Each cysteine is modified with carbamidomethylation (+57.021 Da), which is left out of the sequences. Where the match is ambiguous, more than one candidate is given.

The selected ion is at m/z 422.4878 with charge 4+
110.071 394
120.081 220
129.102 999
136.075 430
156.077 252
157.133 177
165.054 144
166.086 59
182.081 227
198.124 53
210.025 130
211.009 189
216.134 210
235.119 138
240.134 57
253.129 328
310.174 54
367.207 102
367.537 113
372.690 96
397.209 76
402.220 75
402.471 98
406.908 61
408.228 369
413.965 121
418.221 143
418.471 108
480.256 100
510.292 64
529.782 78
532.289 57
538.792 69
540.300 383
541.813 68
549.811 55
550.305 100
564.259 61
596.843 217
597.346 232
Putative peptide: SKNSKPIHTTILNPH (probable)
Monoisotopic mass: 1685.9213 Da; Matched intensity: 22%; Backbone bonds with an ion: 4 of 14; Protein match: Calcium/calmodulin-dependent protein kinase type II subunit gamma (CAMK2G, Q13555); Taxon: Homo sapiens; Precursor neutral mass: 1685.922 Da; Peptide ends: one end was not made by the enzyme; Residues whose order the peaks leave open: S1-K2, N3-I11, L12-N13
Ion assignments: 110.071 imm H; 156.077 y1; 198.124 b2-H2O; 216.134 b2; 235.119 y2-H2O; 253.129 y2; 480.256 y4; 538.792 b10-H2O^2+

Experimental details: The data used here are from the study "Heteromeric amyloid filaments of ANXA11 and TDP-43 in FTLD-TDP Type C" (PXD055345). Organism: Homo sapiens. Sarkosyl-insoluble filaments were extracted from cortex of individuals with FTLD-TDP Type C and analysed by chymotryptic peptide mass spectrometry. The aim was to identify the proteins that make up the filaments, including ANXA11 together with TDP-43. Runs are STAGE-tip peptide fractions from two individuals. Recorded for this sample: material: prefrontal cortex, sarkosyl-insoluble filament extract; clinical group: FTLD-TDP type C; extract: sarkosyl-insoluble, chymotrypsin digest; fraction: 4. The enzyme used for digestion was chymotrypsin. Peptides were fragmented with HCD and the spectra were recorded on Q Exactive Plus.